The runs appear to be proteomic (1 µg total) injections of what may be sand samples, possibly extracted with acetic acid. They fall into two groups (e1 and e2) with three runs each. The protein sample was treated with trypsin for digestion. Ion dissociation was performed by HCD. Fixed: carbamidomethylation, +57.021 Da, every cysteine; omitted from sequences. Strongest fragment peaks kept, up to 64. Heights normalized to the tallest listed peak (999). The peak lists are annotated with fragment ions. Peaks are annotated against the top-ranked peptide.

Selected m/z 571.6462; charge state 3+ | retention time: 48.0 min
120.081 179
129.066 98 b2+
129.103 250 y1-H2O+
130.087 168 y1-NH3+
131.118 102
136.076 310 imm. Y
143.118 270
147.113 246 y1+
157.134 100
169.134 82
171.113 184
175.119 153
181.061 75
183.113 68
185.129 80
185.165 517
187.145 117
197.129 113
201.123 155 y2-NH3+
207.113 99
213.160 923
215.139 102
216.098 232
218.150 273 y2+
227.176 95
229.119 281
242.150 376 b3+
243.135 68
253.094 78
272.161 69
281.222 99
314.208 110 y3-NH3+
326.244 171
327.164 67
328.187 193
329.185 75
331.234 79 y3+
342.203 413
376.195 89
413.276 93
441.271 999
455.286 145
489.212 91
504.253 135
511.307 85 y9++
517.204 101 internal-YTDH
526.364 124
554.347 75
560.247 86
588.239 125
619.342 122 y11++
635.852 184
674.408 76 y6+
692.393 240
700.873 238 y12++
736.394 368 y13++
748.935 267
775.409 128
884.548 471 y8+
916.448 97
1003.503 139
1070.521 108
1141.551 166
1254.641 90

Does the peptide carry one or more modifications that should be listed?
The answer is no.

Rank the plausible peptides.
AGLAYTDHPITLEIAK
Conf.: almost certain